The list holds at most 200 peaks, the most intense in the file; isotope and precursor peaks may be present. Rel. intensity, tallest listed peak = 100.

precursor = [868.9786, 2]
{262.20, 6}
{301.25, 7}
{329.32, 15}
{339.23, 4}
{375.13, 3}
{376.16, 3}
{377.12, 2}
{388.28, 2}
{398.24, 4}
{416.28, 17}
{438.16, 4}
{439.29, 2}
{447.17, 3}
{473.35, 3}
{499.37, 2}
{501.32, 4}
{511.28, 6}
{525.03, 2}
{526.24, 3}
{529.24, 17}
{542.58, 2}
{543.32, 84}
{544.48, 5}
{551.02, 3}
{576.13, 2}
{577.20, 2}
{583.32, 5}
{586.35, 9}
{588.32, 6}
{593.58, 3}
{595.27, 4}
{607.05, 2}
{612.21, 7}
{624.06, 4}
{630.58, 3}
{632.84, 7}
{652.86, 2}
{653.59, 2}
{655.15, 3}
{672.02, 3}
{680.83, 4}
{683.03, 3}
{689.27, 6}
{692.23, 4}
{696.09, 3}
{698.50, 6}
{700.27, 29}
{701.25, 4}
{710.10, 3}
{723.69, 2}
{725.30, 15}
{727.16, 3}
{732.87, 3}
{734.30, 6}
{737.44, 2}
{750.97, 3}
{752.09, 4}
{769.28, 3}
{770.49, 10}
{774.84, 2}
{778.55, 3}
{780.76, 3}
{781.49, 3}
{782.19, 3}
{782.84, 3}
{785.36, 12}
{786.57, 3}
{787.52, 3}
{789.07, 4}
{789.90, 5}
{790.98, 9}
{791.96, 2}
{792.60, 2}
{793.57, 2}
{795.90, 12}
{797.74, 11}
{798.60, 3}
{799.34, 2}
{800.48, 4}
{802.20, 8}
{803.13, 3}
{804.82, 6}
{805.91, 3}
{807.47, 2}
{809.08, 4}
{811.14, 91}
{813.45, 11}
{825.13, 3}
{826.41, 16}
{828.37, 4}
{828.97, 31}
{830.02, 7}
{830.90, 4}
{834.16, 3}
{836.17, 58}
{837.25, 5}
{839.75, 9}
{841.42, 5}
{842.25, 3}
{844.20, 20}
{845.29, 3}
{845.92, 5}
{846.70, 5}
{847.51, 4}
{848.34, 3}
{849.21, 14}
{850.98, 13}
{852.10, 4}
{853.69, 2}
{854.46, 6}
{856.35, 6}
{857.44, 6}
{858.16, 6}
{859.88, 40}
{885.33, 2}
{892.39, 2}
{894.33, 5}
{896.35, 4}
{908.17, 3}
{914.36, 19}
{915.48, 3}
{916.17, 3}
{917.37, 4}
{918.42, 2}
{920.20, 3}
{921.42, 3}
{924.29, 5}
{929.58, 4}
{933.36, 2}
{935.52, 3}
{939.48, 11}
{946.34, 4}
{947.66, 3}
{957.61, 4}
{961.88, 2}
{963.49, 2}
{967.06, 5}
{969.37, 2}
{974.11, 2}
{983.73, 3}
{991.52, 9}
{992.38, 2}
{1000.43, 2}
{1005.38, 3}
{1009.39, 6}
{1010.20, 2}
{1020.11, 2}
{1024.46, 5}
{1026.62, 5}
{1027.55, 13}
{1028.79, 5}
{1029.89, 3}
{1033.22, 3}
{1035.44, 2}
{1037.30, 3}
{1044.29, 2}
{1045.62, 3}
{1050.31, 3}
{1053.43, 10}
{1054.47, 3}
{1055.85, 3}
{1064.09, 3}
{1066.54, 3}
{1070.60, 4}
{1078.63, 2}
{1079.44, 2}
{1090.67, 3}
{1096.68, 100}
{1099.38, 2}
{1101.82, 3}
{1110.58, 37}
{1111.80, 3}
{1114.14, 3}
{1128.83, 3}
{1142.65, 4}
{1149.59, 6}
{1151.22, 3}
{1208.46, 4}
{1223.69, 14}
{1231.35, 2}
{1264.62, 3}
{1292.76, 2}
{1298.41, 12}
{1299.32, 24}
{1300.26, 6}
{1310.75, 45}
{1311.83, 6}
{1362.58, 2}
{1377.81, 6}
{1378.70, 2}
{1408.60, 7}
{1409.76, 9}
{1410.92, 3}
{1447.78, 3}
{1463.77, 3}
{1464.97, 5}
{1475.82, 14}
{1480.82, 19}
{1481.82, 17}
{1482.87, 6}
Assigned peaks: 1096.68 -> b9-H3PO4+; 543.32 -> y5+; 1310.75 -> y13-H3PO4+; 859.88 -> prec-H2O++; 1110.58 -> y11-H3PO4+; 700.27 -> b5+; 914.36 -> b7+; 529.24 -> b3+; 416.28 -> b2+; 826.41 -> y8-H3PO4+; 725.30 -> y7-H3PO4+; 329.32 -> b1+; 1223.69 -> y12-H3PO4+; 1475.82 -> b12+; 1027.55 -> b8+; 785.36 -> a6+; 939.48 -> y9-H3PO4+; 813.45 -> b6+; 1053.43 -> y10-H3PO4+; 586.35 -> b4+; 301.25 -> a1+; 1377.81 -> b12-H3PO4+; 511.28 -> b3-H2O+; 1311.83 -> y13-H3PO4+ isotope; 262.20 -> y2+; 1464.97 -> b13-H3PO4+; 544.48 -> y5+ isotope; 501.32 -> a3+; 398.24 -> b2-H2O+; 701.25 -> b5+ isotope; 1264.62 -> b11-H3PO4+; 375.13 -> y3+; 1054.47 -> y10-H3PO4+ isotope; 915.48 -> b7+ isotope; 1378.70 -> b12-H3PO4+ isotope; 388.28 -> a2+
ID: [TMT6plex]-VSIGNITLS[Phospho]PAISR
Chance of being right: 99%
Modified residues: a TMT 6/10/11-plex tag on the N-terminus and phosphorylation on S9
Calculated monoisotopic mass: 1735.9436 Da
Bonds covered: 11 of 13
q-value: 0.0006
Protein's organism: Homo sapiens
Precursor neutral mass: 1735.943 Da
Order taken from the database: P10-A11, S13-R14

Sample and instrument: The sample was prepared from Homo sapiens. Conditions of this sample: strain: HEK293T; material: cells; extract: phosphopeptide enrichment (Fe-NTA); fraction: 1. enzyme=trypsin. Mass spectrometer Orbitrap Fusion Lumos, fragmentation CID. MS2 resolution: low (0.5 m/z tolerance).